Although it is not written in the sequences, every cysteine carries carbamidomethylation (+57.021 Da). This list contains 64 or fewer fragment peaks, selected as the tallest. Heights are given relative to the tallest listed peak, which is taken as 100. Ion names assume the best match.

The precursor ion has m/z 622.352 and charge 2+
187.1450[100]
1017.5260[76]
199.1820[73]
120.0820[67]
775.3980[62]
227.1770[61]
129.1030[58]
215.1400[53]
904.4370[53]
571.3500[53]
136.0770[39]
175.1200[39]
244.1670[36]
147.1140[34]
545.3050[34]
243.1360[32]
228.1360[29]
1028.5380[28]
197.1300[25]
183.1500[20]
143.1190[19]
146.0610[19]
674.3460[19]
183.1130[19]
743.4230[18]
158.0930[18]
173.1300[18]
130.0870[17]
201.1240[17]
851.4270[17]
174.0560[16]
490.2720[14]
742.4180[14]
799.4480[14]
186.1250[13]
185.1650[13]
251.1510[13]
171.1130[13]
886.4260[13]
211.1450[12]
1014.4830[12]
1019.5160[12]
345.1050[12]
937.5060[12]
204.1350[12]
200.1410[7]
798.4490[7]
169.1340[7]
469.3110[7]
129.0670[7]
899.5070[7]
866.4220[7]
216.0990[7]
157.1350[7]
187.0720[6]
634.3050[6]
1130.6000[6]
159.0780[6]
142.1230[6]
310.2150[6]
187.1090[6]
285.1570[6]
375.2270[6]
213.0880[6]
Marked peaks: 175.1200 (y1); 545.3050 (y5); 674.3460 (y6); 775.3980 (y7); 904.4370 (y8); 1017.5260 (y9); 1130.6000 (y10); 227.1770 (b2); 469.3110 (b4); 158.0930 (y1-NH3); 886.4260 (y8-H2O); 199.1820 (a2)
Leading candidate: LLLETEGEAIR
How sure: 0.99
Alternative assignments: none close
Monoisotopic mass: 1242.6820 Da | Intensity explained: 31% | Bond coverage: 7 of 10 | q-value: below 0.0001

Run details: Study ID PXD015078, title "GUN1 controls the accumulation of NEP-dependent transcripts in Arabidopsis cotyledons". The sample comes from Arabidopsis thaliana. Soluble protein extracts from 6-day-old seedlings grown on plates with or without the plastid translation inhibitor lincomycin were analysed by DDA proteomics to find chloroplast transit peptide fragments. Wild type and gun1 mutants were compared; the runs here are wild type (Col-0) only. Proteins were digested with trypsin. The mass spectrometer used for acquisition was Q Exactive.